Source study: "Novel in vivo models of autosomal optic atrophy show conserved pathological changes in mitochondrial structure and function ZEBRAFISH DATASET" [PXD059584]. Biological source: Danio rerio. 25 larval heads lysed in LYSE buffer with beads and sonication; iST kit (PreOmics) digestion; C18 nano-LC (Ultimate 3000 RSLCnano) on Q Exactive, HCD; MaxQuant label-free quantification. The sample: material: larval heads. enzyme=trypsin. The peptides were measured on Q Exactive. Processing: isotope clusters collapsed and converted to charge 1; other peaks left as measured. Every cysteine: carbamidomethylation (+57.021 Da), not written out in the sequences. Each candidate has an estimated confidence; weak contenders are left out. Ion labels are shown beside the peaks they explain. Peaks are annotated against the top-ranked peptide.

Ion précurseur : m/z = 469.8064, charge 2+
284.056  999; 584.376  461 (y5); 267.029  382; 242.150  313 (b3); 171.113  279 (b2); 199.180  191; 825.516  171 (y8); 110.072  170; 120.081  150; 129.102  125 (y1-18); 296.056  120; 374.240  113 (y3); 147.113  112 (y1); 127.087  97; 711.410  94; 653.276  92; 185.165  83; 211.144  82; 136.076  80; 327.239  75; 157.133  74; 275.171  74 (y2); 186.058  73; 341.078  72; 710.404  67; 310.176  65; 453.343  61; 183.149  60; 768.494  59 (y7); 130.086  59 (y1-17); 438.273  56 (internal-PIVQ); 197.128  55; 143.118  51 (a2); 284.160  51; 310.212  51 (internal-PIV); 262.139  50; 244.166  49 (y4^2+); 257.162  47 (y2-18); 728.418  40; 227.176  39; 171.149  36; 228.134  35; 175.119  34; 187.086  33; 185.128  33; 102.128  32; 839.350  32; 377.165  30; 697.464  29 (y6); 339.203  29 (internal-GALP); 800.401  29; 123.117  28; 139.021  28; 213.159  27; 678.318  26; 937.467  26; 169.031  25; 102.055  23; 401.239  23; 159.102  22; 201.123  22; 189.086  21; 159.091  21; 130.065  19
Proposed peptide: LGALPIVQK
Estimated confidence: 99%
PTMs: none
Chemical formula: C44H79N11O11
Matched intensity: 35%
Backbone bonds with an ion: 8 of 8
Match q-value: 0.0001
Species: Danio rerio
Observed mass: 937.598 Da
Residues whose order the peaks leave open: none